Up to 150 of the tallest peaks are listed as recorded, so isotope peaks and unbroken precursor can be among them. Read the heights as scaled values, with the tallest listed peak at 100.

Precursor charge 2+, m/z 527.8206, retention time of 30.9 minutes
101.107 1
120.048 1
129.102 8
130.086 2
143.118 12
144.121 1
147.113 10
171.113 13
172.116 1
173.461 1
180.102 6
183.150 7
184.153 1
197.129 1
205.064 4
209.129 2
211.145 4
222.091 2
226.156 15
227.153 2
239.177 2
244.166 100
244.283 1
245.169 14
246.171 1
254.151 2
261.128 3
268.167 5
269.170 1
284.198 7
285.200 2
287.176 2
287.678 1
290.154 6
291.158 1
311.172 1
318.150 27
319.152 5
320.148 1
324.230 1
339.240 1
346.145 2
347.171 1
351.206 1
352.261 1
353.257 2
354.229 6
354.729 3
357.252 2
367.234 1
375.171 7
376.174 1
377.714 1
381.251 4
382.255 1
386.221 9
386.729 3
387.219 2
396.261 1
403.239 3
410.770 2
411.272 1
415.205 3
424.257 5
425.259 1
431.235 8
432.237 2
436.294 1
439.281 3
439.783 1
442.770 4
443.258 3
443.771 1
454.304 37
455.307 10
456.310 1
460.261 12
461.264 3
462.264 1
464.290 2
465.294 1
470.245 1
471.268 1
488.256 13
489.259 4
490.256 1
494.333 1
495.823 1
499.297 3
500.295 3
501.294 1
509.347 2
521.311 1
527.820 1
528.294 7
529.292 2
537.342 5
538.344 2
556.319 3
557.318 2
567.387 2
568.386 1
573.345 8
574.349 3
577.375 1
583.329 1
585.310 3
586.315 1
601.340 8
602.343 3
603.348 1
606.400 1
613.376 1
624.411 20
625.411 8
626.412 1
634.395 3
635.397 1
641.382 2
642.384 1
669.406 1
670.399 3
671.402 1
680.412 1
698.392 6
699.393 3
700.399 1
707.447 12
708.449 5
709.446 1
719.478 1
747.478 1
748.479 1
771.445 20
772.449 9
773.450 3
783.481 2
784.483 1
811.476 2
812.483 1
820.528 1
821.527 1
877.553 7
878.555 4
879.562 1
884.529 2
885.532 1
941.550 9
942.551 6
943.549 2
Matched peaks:
mz,ion
101.11,Imm-K
129.10,y1-H2O
130.09,y1-NH3
143.12,a2
144.12,a2+i
147.11,y1
171.11,b2
172.12,b2+i
183.15,IP-CO internal
184.15,IP-CO internal+i
205.06,M[Oxidation]G internal
211.15,IP internal
226.16,y2-H2O
244.17,y2
245.17,y2+i
246.17,y2+2i
261.13,IM[Oxidation] internal
268.17,GIP internal
269.17,GIP internal+i
284.20,b3
285.20,b3+i
318.15,GIM[Oxidation] internal
319.15,GIM[Oxidation] internal+i
324.23,IPI internal
339.24,y3-H2O
357.25,y3
367.23,b4-CH4SO
375.17,GIM[Oxidation]G internal
376.17,GIM[Oxidation]G internal+i
377.71,y7-NH3^2
381.25,GIPI internal
382.26,GIPI internal+i
403.24,a4
410.77,y8-CH4SO^2
411.27,y8-CH4SO^2+i
415.21,M[Oxidation]GIP internal
424.26,b5-CH4SO
425.26,b5-CH4SO+i
431.24,b4
432.24,b4+i
436.29,y4-H2O
442.77,y8^2
454.30,y4
455.31,y4+i
456.31,y4+2i
460.26,a5
461.26,a5+i
462.26,a5+2i
470.25,b5-H2O
488.26,b5
489.26,b5+i
495.82,parent-CH4SO^2
527.82,parent^2
537.34,b6-CH4SO
538.34,b6-CH4SO+i
567.39,y5
568.39,y5+i
573.35,a6
574.35,a6+i
583.33,b6-H2O
601.34,b6
602.34,b6+i
603.35,b6+2i
624.41,y6
625.41,y6+i
626.41,y6+2i
634.40,b7-CH4SO
635.40,b7-CH4SO+i
670.40,a7
671.40,a7+i
698.39,b7
699.39,b7+i
700.40,b7+2i
707.45,y7-CH4SO
708.45,y7-CH4SO+i
709.45,y7-CH4SO+2i
747.48,b8-CH4SO
748.48,b8-CH4SO+i
771.45,y7
772.45,y7+i
773.45,y7+2i
783.48,a8
784.48,a8+i
811.48,b8
812.48,b8+i
820.53,y8-CH4SO
821.53,y8-CH4SO+i
877.55,y9-CH4SO
878.56,y9-CH4SO+i
879.56,y9-CH4SO+2i
884.53,y8
885.53,y8+i
941.55,y9
942.55,y9+i
943.55,y9+2i
Sequence: IGIM[Oxidation]GIPIPK - firm
Elemental formula: C49H87N11O12S; Precursor mass error: +1.0 ppm; Intensity explained: 83%; Bond coverage: 9 of 9; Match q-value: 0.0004; Protein match: Acyl-CoA dehydrogenase, C-terminal domain protein (bcd2, D5RDU9); Position in protein: 48-57; Order not shown by the fragments: none

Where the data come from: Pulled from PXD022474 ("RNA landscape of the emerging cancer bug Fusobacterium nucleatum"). Sample source (organism): Fusobacterium nucleatum subsp. nucleatum ATCC 23726. Conditions of this sample: strain: ATCC 23726. Proteolytic enzyme: trypsin. MS/MS on Orbitrap Fusion, fragmentation by HCD.